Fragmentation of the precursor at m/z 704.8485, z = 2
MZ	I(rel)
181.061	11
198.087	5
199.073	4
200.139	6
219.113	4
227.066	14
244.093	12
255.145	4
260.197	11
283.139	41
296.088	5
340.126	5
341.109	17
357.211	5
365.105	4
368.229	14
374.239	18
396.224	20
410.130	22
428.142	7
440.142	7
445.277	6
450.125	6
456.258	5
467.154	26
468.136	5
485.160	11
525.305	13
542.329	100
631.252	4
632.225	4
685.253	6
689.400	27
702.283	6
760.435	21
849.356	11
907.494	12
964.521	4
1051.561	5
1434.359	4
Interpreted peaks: 260.197: y2 +LK, 374.239: y3 +N, 445.277: y4 +A, 542.329: y5 +P, 689.400: y6 +F, 760.435: y7 +A, 964.521: y9 +GF, 1051.561: y10 +S, 244.093: b2 +QD, 357.211: y3-NH3, 525.305: y5-NH3, 227.066: b2-NH3, 340.126: b3-H2O, 341.109: b3-NH3, 428.142: b4-NH3, 485.160: b5-NH3, 631.252: b6-H2O, 632.225: b6-NH3, 702.283: b7-H2O, 849.356: b8-H2O, 219.113: internal FA, 283.139: internal PAN, 396.224: internal PANL
ID: QDNSGFAFPANLK
Match probability: 99%
Other possibilities: nothing close
PTMs: none
Molecular formula: C63H93N17O20
Calculated monoisotopic mass: 1407.6783 Da
Mass error: +3.0 ppm
Intensity explained: 71%
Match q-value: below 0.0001
Source protein: DM10 domain-containing protein (LMXM_27_0870, E9AYY9)
Protein's organism: Leishmania mexicana
Observed mass: 1407.682 Da

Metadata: The sample analysed here came from Leishmania mexicana MHOM/GT/2001/U1103. Recorded for this sample: strain: MHOM/GT/2001/U1103 Cas9 T7; material: flagellar skeletons (axonemes) of promastigotes; genotype: parental (Cas9 T7); extract: detergent- and salt-insoluble flagellar skeleton fraction. Protein cleavage by trypsin. These are HCD spectra acquired on Q Exactive.